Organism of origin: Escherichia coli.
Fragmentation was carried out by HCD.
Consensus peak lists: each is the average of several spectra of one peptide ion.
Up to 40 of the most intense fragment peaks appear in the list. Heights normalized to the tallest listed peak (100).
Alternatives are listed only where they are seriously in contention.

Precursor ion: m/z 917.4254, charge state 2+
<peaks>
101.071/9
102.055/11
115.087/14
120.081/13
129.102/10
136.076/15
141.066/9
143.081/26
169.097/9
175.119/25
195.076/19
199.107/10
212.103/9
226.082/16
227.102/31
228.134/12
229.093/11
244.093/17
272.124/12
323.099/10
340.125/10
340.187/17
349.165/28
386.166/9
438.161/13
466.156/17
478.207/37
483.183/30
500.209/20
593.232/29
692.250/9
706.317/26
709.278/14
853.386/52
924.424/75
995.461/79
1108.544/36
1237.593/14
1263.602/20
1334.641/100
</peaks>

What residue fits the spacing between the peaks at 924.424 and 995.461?
They sit 71.037 apart, and that matches alanine (A) (residue mass 71.037).

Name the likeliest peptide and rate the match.
AAENNPELAAFIDEC(pam)R
Conf.: very strong

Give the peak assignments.
y11 = 1334.641, y8 = 995.461, y7 = 924.424, y6 = 853.386, y3 = 478.207, y9 = 1108.544, int PE = 227.102, b5-NH3 = 483.183, y4 = 593.232, y2 = 349.165, b2 = 143.081, y5 = 706.317, y1 = 175.119, b5 = 500.209, int PEL = 340.187, int EN = 244.093, int EN-H2O = 226.082, b7-NH3 = 709.278, a2 = 115.087, y10 = 1237.593, Imm-F = 120.081, b3 = 272.124, int NN = 229.093, Imm-E = 102.055, int PE-CO = 199.107, b4 = 386.166, int NP = 212.103

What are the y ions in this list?
y1, y2, y3, y4, y5, y6, y7, y8, y9, y10 and y11.